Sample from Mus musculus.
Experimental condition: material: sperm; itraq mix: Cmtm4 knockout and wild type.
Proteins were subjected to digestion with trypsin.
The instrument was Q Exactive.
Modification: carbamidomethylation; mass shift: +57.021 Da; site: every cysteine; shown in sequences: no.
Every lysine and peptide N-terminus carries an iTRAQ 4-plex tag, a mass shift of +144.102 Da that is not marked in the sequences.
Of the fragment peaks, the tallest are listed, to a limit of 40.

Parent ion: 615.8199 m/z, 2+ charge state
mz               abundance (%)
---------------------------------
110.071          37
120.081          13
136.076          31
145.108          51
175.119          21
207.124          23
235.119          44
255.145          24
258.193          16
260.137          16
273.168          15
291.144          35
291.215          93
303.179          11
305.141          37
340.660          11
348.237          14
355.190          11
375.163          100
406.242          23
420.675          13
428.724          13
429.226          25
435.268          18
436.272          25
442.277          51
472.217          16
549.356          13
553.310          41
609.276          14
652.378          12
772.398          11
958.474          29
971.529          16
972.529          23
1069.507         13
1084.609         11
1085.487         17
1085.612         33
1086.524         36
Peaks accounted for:
175.119 y1+
442.277 y4+
772.398 y7+
958.474 y8+
273.168 b1+
255.145 y2-NH3+
145.108 intact tag
Assignment: QWNTDGLPR (0.90)
Modifications: only the fixed ones | Molecular formula: C51[13C]3H83N16[15N]O16 | Theoretical neutral mass: 1229.6275 Da | Intensity explained: 19% | Bond coverage: 4 of 8 | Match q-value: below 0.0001 | Source protein: Dynein, axonemal, heavy chain 6 (Dnah6, E9Q0B6) | Residues: 3045-3053 | Species: Mus musculus